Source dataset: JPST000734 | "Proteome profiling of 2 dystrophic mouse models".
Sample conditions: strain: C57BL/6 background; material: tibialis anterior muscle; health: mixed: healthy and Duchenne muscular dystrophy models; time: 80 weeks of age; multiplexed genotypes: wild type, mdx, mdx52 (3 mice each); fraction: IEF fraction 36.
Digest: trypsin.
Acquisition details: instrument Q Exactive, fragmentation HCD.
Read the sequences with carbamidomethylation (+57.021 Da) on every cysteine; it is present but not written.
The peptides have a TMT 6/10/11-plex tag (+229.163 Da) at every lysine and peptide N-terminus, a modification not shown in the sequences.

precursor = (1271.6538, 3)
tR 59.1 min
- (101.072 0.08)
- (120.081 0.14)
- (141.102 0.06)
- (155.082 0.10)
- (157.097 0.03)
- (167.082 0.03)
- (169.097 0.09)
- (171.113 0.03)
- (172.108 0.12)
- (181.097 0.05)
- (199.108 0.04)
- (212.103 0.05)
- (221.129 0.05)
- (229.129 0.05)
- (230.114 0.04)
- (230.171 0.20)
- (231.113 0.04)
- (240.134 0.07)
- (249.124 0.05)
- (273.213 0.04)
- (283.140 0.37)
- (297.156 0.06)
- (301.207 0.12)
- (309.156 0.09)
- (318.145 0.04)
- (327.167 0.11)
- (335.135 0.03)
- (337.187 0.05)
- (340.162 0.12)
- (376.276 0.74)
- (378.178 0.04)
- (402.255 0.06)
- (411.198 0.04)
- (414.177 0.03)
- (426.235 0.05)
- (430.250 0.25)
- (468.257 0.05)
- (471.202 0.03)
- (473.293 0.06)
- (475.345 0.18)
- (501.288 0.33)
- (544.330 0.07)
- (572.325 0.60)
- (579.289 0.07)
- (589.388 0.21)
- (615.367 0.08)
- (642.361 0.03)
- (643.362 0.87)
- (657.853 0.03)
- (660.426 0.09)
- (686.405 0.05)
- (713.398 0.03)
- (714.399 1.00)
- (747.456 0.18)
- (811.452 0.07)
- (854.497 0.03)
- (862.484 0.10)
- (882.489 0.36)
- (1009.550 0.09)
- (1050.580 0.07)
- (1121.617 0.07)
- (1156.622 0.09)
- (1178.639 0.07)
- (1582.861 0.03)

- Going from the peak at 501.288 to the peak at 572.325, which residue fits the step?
  gap=71.037; residue=alanine (A); residue mass=71.037

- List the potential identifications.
  AEAAAAPAPAAGPGQMSFTFASPTQVFFDSANVK (confident, 99%)

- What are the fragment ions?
  immonium Q at 101.072; immonium F at 120.081; AP-CO internal at 141.102; GP internal at 155.082; AP internal at 169.097; PT-CO internal at 171.113; PT-H2O internal at 181.097; PT internal at 199.108; GPG internal at 212.103; FT-CO internal at 221.129; TQ internal at 230.114; intact tag at 230.171; FT-H2O internal at 231.113; AAP internal at 240.134; FT internal at 249.124; a1+ at 273.213; PGQ internal at 283.140; PAAG internal at 297.156; b1+ at 301.207; PTQ-H2O internal at 309.156; PTQ internal at 327.167; APAP internal at 337.187; GPGQ internal at 340.162; y1+ at 376.276; a2+ at 402.255; PTQV internal at 426.235; b2+ at 430.250; a3+ at 473.293; y2+ at 475.345; b3+ at 501.288; a4+ at 544.330; b4+ at 572.325; y3+ at 589.388; a5+ at 615.367; b5+ at 643.362; y4+ at 660.426; a6+ at 686.405; b6+ at 714.399; y5+ at 747.456; b7+ at 811.452; a8+ at 854.497; y6+ at 862.484; b8+ at 882.489; y7+ at 1009.550; b10+ at 1050.580; b11+ at 1121.617; y8+ at 1156.622; b12+ at 1178.639

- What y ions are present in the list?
  y1, y2, y3, y4, y5, y6, y7 and y8.

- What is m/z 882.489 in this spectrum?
  It is b8+ at m/z 882.489: the first 8 residues (AEAAAAPA), charge 1+.

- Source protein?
  ATP synthase F(1) complex subunit delta, mitochondrial (Atp5f1d, Q9D3D9), residues 23 to 56.